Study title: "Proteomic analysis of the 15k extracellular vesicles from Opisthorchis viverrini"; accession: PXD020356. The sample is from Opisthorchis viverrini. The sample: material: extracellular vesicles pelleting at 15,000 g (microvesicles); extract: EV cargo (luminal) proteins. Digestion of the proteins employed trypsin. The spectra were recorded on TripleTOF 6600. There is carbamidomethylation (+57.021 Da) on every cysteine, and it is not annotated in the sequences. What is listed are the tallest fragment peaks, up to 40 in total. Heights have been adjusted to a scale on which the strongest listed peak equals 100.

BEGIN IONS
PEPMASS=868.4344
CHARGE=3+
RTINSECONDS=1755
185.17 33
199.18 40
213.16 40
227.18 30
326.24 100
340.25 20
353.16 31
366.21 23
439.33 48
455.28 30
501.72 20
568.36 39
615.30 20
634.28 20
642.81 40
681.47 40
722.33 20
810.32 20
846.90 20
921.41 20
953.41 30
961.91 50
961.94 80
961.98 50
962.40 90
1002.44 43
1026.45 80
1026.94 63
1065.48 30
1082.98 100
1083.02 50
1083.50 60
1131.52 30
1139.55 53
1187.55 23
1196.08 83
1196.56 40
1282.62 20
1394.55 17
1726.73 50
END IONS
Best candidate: LVLILEPVGCDYTKPNSNSPACR
How sure: high, 90%
Modifications: only the fixed ones | Intensity explained: 51% | Bonds covered: 7 of 22
What each peak is: 326.24 -> b3; 1082.98 -> y19++; 1196.08 -> y21++; 961.94 -> y17++; 1026.45 -> y18++; 1139.55 -> y20++; 1726.73 -> y15; 439.33 -> b4; 1002.44 -> y9; 199.18 -> LI-CO internal; 213.16 -> b2; 681.47 -> b6; 227.18 -> LI internal; 953.41 -> y17-NH3++; 1187.55 -> y21-NH3++; 501.72 -> y9++